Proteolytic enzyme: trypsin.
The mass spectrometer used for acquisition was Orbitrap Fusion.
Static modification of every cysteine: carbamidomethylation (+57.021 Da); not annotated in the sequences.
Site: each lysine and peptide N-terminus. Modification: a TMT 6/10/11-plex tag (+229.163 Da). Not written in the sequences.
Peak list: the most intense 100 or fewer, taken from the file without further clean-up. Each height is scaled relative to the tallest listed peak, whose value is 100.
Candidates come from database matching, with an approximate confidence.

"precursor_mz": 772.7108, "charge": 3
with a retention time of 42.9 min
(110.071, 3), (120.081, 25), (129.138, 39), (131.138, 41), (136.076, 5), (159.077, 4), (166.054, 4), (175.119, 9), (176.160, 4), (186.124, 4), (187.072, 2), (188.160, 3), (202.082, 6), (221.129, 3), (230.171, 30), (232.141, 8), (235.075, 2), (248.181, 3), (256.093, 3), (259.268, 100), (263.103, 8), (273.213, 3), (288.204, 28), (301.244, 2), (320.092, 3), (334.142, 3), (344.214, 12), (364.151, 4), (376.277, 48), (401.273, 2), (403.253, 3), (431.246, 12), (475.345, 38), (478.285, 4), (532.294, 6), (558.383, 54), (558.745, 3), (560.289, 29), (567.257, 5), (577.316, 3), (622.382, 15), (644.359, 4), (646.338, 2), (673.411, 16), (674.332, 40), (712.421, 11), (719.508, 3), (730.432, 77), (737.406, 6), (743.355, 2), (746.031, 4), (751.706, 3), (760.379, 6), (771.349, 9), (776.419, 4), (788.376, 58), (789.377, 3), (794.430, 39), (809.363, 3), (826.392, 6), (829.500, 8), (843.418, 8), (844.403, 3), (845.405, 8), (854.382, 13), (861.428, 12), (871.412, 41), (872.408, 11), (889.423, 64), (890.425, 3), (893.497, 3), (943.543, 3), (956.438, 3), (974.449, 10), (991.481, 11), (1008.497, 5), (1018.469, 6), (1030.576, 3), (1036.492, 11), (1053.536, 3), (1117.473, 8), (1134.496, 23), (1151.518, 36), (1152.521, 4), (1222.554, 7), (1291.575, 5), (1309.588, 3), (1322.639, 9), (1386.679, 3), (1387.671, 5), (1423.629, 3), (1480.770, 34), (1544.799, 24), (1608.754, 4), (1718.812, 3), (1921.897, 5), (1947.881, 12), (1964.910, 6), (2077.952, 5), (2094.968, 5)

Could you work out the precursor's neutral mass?
The value is 2315.111 Da, the product of (m/z − 1.00728) and 3.

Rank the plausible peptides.
NSENNTFDASNVGN(deam)M(ox)VK
Match confidence: 99%

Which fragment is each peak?
120.081,imm(F)
129.138,reporter ion
131.138,reporter ion
159.077,int AS
187.072,int DA
202.082,int SN
230.171,intact tag
263.103,int FD
320.092,int GN(deam)M(ox)
334.142,int FDA
344.214,b1
364.151,int TFD
376.277,y1
403.253,a2
431.246,b2
475.345,y2
532.294,a3
558.383,y3-CH4SO
560.289,b3
622.382,y3
646.338,a4
673.411,y4-CH4SO
674.332,b4
730.432,y5-CH4SO
737.406,y4
760.379,a5
788.376,b5
789.377,b5 isotope
794.430,y5
829.500,y6-CH4SO
861.428,a6
871.412,b6-H2O
872.408,b6-H2O isotope
889.423,b6
890.425,b6 isotope
893.497,y6
943.543,y7-CH4SO
1008.497,a7
1030.576,y8-CH4SO
1036.492,b7
1134.496,b8-NH3
1151.518,b8
1152.521,b8 isotope
1222.554,b9
1291.575,b10-H2O
1309.588,b10
1423.629,b11

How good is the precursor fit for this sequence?
Theoretical m/z 772.7108; mass error 0.0 ppm.

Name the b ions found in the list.
b1, b2, b3, b4, b5, b6, b7, b8, b9, b10 and b11.

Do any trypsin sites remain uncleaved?
There are none.